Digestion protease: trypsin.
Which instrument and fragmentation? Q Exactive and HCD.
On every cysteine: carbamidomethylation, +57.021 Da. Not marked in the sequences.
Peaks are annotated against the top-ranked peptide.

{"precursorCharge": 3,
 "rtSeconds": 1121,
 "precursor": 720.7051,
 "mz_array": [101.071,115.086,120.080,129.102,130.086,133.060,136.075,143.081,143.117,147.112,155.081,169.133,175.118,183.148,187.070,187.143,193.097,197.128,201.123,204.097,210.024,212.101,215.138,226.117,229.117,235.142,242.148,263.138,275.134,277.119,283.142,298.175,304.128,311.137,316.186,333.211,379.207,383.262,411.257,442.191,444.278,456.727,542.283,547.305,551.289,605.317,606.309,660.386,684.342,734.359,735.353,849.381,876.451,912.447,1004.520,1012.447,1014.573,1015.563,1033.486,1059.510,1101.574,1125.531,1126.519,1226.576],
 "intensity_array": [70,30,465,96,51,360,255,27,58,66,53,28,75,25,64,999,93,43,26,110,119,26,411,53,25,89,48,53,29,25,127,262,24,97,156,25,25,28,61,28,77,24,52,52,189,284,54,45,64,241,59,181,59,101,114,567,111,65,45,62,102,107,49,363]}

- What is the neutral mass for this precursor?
  2159.093 Da, i.e. (m/z − 1.00728) × 3.

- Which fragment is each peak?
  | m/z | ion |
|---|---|
| 120.080 | imm. F |
| 551.289 | y11^2 |
| 316.186 | y3-NH3 |
| 1004.520 | y10 |
| 1101.574 | y11 |
| 912.447 | b8 |
| 129.102 | y1-H2O |
| 101.071 | imm. Q |
| 147.112 | y1 |
| 684.342 | b6 |
| 1059.510 | b9 |
| 876.451 | y8 |
| 226.117 | internal PGA |
| 542.283 | y11-H2O^2 |
| 547.305 | y5 |
| 130.086 | y1-NH3 |
| 242.148 | b2 |
| 660.386 | y6 |
| 442.191 | internal PGATN(deam) |
| 379.207 | b3 |
| 333.211 | y3 |
| 456.727 | b8^2 |

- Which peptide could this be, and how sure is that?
  LQHGTFIDFPGATN(deam)IVDSVK
Match confidence: confident

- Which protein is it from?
  Glutamate dehydrogenase, mitochondrial (gluD, Q54KB7, Dictyostelium discoideum), residues 307 to 326.